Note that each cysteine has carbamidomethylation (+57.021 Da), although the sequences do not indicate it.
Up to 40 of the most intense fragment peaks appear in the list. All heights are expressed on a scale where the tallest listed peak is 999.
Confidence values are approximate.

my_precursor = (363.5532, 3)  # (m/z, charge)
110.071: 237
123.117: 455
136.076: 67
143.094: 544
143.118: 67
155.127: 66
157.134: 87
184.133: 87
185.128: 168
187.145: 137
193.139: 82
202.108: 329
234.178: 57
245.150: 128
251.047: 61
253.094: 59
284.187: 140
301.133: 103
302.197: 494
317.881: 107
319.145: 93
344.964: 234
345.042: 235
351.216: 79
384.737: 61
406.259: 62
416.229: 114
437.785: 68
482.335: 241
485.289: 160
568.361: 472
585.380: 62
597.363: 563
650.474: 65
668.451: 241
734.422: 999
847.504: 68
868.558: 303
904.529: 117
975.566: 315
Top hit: LAGLHDAILR[Label:13C(6)15N(4)] (confident, 99%)
Modifications: a heavy SILAC label on R10; Chemical formula: C42[13C]6H83N11[15N]4O13; Cleavages seen: 7 of 9; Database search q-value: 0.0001; Protein: Iron-sulfur clusters transporter ABCB7, mitochondrial (ABCB7, O75027); Protein positions: 584-593; Stretches of unproven order: A7-L9
What each peak is: imm(H) (110.071), a2 (157.134), b2 (185.128), y4 (482.335), y5 (597.363), y6 (734.422), y7 (847.504), b9 (904.529), y9 (975.566)

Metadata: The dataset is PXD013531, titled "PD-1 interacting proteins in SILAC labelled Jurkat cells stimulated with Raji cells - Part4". Taxonomy: Homo sapiens. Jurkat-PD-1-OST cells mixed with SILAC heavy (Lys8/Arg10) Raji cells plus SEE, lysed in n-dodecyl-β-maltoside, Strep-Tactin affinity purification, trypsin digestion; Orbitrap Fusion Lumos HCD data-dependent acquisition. The sample: strain: Jurkat T cells with heavy-labelled Raji B cells; material: PD-1-OST affinity-purified complexes from cell lysate; extract: Strep-Tactin affinity purification. The protein sample was treated with trypsin for digestion. Instrument of acquisition: Orbitrap Fusion Lumos. These are deconvoluted peaks, so an ion of higher charge, the precursor included, can appear at its 1+ m/z.